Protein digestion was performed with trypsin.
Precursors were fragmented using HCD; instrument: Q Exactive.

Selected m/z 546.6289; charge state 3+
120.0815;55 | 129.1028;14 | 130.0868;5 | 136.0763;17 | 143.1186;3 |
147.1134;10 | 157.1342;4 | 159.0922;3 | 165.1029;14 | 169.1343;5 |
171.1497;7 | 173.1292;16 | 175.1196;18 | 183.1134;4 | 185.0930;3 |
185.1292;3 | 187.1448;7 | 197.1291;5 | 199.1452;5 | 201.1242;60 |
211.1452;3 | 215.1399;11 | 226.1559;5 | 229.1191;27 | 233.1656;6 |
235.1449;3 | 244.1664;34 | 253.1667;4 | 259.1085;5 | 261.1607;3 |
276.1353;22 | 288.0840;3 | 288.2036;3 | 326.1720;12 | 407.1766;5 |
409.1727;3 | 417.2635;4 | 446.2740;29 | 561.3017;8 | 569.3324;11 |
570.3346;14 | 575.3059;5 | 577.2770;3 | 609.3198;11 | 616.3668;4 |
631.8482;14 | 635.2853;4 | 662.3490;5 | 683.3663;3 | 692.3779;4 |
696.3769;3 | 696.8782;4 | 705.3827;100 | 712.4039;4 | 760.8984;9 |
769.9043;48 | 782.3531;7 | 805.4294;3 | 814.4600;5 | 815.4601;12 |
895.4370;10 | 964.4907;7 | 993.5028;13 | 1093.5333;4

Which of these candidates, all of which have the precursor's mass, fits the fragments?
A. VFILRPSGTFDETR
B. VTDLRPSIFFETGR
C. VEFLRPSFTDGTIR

Answer: C
Ion matches (b and y): 3 for A, 3 for B and 11 for C.

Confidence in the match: 0.99
Explained peaks: y1+ 175.1196 | y2+ 288.2036 | y4+ 446.2740 | y5+ 561.3017 | y6+ 662.3490 | y9+ 993.5028 | y10++ 575.3059 | y11++ 631.8482 | y12++ 705.3827 | y13++ 769.9043 | b2+ 229.1191 | y12-H2O++ 696.3769 | y13-H2O++ 760.8984 | a2+ 201.1242 | int. PS 185.0930 | int. TI-CO 187.1448 | int. TI-H2O 197.1291 | int. TI 215.1399 | int. FL-CO 233.1656 | int. FL 261.1607 | int. FLR 417.2635 | imm F 120.0815 | y12-H2O++ isotope 696.8782